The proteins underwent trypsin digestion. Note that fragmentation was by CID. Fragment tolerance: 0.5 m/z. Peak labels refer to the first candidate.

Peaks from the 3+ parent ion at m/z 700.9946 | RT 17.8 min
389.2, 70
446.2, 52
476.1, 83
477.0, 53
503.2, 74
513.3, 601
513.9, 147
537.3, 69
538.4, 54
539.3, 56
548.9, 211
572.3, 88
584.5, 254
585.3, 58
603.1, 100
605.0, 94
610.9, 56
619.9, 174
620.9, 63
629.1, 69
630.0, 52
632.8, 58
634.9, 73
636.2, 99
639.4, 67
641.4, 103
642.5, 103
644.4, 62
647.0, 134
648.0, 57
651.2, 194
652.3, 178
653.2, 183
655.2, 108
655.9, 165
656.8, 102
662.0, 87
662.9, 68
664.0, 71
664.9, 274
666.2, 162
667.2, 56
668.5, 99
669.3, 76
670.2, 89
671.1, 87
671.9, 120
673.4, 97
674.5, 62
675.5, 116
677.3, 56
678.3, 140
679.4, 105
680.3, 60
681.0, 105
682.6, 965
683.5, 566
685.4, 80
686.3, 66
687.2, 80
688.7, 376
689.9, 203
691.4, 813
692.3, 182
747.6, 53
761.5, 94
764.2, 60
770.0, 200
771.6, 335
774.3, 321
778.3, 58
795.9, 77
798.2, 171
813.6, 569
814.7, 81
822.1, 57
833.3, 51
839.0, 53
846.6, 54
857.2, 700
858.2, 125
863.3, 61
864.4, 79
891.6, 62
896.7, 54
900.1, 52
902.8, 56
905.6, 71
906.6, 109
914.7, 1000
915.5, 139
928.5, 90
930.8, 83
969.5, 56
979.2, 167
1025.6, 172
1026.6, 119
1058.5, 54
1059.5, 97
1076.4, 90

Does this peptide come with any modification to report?
No, none to report.

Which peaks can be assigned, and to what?
1025.6 [y10] | 513.3 [y10^2] | 548.9 [y11^2 +A] | 584.5 [y12^2 +A] | 619.9 [y13^2 +A] | 770.0 [y16^2 +NDA] | 813.6 [y17^2 +S] | 857.2 [y18^2 +S] | 914.7 [y19^2 +D] | 979.2 [y20^2 +E] | 389.2 [b4] | 476.1 [b5 +S] | 677.3 [b7 +SN] | 863.3 [b9 +DA] | 1076.4 [b12 +AAA] | 774.3 [b8-18] | 928.5 [y9 or b20^2] | 1026.6 [y10 M+1]

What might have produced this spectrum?
SGEDSSNDAAAAPPAEKADAVK (0.99)